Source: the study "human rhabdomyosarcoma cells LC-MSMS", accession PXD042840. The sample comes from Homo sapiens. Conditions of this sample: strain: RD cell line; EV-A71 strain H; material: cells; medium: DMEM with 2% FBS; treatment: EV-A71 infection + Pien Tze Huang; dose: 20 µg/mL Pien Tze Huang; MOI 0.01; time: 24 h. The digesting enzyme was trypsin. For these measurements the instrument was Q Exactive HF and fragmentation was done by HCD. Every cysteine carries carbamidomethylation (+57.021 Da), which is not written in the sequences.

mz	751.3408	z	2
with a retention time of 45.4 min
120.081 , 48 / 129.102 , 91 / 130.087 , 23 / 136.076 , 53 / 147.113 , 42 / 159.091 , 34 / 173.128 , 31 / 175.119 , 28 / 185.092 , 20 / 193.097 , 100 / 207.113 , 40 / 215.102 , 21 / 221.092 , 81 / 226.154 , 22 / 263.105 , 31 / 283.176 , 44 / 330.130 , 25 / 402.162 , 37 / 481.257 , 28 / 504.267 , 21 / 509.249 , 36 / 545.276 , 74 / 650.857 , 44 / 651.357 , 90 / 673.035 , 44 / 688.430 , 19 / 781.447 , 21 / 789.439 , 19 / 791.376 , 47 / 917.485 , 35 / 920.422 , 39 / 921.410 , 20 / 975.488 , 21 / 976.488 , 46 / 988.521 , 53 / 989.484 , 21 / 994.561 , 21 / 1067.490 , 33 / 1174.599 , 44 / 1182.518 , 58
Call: GYVDFESAEDLEK [99%]
Modifications: none | Elemental formula: C66H96N14O26 | Calculated monoisotopic mass: 1500.6620 Da | Backbone bonds with an ion: 7 of 12 | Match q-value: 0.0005 | Taxon: Homo sapiens | Precursor neutral mass: 1500.667 Da | Order taken from the database: G1-Y2, S7-E9, D10-E12
Matched peaks: 147.113 is y1 +K; 504.267 is y4 +DLE; 791.376 is y7 +SAE; 920.422 is y8 +E; 1067.490 is y9 +F; 1182.518 is y10 +D; 221.092 is b2 +GY; 129.102 is y1-H2O; 130.087 is y1-NH3; 193.097 is a2; 120.081 is Imm-F; 136.076 is Imm-Y